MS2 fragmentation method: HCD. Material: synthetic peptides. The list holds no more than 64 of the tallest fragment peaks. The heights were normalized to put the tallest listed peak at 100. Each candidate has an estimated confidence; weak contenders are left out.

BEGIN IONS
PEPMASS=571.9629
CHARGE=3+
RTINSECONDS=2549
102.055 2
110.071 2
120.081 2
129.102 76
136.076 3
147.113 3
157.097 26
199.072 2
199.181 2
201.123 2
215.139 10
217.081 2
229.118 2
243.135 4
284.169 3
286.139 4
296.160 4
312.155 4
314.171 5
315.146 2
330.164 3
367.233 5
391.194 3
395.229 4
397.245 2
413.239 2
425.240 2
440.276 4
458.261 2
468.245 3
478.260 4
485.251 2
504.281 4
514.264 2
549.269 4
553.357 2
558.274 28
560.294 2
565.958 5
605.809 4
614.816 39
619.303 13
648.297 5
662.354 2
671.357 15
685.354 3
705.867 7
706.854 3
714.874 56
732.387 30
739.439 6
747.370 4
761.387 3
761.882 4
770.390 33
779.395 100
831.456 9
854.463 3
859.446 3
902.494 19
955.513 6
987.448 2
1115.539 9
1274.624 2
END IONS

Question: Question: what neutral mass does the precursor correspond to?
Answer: Neutral mass: 1712.867 Da; formula: (m/z − 1.00728) × 3.

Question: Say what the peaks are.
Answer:
m/z 102.055: imm E
m/z 110.071: imm H
m/z 129.102: a2
m/z 147.113: y1
m/z 157.097: b2
m/z 199.072: int ES-H2O
m/z 201.123: int SL
m/z 217.081: int ES
m/z 229.118: int VE
m/z 284.169: y2
m/z 286.139: b3
m/z 312.155: int ESL-H2O
m/z 330.164: int ESL
m/z 440.276: y3
m/z 468.245: b5-H2O
m/z 478.260: y7(2+)
m/z 549.269: y8-H2O(2+)
m/z 553.357: y4
m/z 558.274: y8(2+)
m/z 565.958: p-H2O(3+)
m/z 605.809: y9-H2O(2+)
m/z 614.816: y9(2+)
m/z 662.354: y10-H2O(2+)
m/z 671.357: y10(2+)
m/z 705.867: y11-H2O(2+)
m/z 706.854: b12-H2O(2+)
m/z 714.874: y11(2+)
m/z 739.439: y5
m/z 770.390: y12-H2O(2+)
m/z 779.395: y12(2+)
m/z 854.463: y6
m/z 955.513: y7
m/z 1115.539: y8

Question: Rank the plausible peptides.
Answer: GVESLIC[+57.0215]TDWIRHK - 99%

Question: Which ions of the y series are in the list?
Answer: y1, y2, y3, y4, y5, y6, y7, y8, y9, y10, y11 and y12.

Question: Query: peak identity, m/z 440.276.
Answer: m/z 440.276 is y3: the last 3 residues (RHK), charge 1+.

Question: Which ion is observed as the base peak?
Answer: The peak at m/z 779.395 is y12(2+): the last 12 residues (ESLICTDWIRHK), charge 2+.